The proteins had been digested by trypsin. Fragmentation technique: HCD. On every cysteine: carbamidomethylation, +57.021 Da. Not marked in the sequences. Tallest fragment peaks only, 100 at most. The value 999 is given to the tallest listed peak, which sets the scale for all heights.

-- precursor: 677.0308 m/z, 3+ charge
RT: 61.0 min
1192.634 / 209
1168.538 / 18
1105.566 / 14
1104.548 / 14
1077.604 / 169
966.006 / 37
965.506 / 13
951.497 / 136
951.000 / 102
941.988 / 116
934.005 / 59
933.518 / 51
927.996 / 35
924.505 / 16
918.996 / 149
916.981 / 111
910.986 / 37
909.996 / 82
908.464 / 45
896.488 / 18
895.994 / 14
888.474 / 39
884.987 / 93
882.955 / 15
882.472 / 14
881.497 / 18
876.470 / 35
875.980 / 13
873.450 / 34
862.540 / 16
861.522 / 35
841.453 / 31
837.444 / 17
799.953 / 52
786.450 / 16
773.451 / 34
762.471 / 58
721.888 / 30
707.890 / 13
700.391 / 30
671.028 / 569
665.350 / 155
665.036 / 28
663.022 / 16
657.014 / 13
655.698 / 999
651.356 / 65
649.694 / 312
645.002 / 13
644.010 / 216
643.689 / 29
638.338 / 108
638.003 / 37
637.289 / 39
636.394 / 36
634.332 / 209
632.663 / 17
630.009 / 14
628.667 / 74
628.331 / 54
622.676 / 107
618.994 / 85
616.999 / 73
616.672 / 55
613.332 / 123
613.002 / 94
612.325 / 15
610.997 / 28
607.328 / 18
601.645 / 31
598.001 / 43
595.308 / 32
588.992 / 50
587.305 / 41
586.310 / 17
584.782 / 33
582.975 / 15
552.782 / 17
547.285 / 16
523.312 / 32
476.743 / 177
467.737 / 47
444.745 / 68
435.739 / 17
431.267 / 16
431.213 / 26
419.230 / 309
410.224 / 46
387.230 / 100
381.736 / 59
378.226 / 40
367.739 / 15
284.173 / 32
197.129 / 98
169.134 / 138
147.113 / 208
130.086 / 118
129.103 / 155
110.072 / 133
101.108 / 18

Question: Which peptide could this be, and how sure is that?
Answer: VPPRLQAVTDDHIRM[Oxidation]HK (99%)

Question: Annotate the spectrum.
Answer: K immonium (101.108), H immonium (110.072), y1-H2O (129.103), y1-NH3 (130.086), y1 (147.113), a2 (169.134), b2 (197.129), y2 (284.173), b7++ (381.736), y6-CH4SO++ (387.230), y6++ (419.230), y3 (431.213), b8++ (431.267), y7-CH4SO++ (444.745), y7-H2O++ (467.737), y7++ (476.743), y4-CH4SO (523.312), y9-CH4SO++ (552.782), y9++ (584.782), y4 (587.305), y5-CH4SO (636.394), y16+++ (644.010), precursor-CH4SO+++ (655.698), b12++ (665.350), precursor-H2O+++ (671.028), y5 (700.391), b13++ (721.888), b7 (762.471), y6-CH4SO (773.451), b14++ (799.953), y6 (837.444), b8 (861.522), b15++ (873.450), y15-CH4SO++ (884.987), y7-CH4SO (888.474), y15-NH3++ (908.464), y15++ (916.981), b16++ (941.988), y16++ (965.506), b10 (1077.604), y9-CH4SO (1104.548), y9 (1168.538), b11 (1192.634)